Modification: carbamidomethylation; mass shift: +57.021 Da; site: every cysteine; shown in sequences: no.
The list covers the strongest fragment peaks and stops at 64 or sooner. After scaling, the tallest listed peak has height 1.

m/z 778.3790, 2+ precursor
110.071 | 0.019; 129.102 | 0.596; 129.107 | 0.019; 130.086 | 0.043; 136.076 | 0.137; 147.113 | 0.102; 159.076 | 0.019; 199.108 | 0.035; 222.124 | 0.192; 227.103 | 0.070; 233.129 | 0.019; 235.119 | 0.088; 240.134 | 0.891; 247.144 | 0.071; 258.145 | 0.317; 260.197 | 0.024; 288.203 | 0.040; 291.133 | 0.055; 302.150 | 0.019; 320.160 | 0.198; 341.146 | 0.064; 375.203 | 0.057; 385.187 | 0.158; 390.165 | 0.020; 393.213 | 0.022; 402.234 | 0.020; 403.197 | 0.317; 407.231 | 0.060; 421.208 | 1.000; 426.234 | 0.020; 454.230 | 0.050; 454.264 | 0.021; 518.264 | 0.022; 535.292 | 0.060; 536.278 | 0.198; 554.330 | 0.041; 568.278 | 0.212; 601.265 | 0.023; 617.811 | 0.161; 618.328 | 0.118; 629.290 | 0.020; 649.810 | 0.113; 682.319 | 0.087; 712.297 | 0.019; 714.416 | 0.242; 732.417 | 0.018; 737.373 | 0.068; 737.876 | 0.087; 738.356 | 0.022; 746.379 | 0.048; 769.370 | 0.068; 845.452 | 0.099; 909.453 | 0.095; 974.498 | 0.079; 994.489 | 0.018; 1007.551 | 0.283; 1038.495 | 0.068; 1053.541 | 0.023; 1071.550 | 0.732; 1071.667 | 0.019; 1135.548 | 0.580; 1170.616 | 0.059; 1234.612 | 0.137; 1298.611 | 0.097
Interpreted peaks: {"y1": 147.113, "y2": 260.197, "y3": 407.231, "y4": 535.292, "y5": 682.319, "y7": 909.453, "y8": 1038.495, "y9": 1135.548, "y9²⁺": 568.278, "y10": 1298.611, "y10²⁺": 649.810, "b2": 258.145, "b3": 421.208, "b4": 518.264, "y1-H2O": 129.102, "y1-NH3": 130.086, "y5-CH4SO": 618.328, "y7-CH4SO": 845.452, "y8-CH4SO": 974.498, "y9-CH4SO": 1071.550, "y9-CH4SO²⁺": 536.278, "y10-CH4SO": 1234.612, "y10-CH4SO²⁺": 617.811, "b2-H2O": 240.134, "b3-H2O": 403.197, "b5-H2O": 629.290, "a3": 393.213, "prec-CH4SO²⁺": 746.379, "prec-H2O²⁺": 769.370, "internal PE-CO": 199.108, "internal PE": 227.103, "internal PEN": 341.146, "internal YPE": 390.165, "internal PENI": 454.230, "internal PENIM(ox)": 601.265, "immonium Y": 136.076}
Rank 1: EKYPENIM(ox)QM(ox)LK
Reliability: confident, 99%
Molecular formula: C67H110N16O22S2
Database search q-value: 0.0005
Measured neutral mass: 1554.743 Da

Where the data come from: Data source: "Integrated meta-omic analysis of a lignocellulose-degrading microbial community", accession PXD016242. Sample conditions: organism: SEM1b microbial consortium (Ruminiclostridium thermocellum, Coprothermobacter proteolyticus, Methanothermobacter thermautotrophicus and others); material: cells from culture; medium: spruce cellulose medium; time: 13 h. The peptides result from digestion with trypsin. Instrument used: Q Exactive. Fragmentation used: HCD.